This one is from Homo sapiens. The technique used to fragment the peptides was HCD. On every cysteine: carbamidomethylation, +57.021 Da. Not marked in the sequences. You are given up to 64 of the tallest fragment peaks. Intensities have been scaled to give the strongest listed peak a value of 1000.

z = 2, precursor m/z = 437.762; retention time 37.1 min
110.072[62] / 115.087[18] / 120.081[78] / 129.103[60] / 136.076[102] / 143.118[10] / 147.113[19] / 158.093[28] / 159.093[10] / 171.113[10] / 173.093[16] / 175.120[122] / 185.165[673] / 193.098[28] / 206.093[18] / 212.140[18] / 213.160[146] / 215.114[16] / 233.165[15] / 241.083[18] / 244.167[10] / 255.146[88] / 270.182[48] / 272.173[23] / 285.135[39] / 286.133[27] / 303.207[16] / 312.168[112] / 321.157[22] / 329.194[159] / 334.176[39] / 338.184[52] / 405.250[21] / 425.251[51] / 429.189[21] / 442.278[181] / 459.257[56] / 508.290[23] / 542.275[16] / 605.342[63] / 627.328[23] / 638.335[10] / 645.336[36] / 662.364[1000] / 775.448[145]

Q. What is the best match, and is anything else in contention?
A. VLGYLGPR, confident

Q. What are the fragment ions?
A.
y1	175.120
y2	272.173
y3	329.194
y4	442.278
y5	605.342
y6	662.364
y7	775.448
b2	213.160
b3	270.182
y1-NH3	158.093
y2-NH3	255.146
y3-NH3	312.168
y4-NH3	425.251
y6-NH3	645.336
a2	185.165
int. LG-CO	143.118
int. LG	171.113
int. LGY	334.176
immonium Y	136.076

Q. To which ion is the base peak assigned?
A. m/z 662.364: y6, the last 6 residues (GYLGPR), charge 1+.

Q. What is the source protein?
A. Tubby-related protein 2 (TULP2, O00295), residues 396 to 403.

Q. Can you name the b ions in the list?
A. b2 and b3.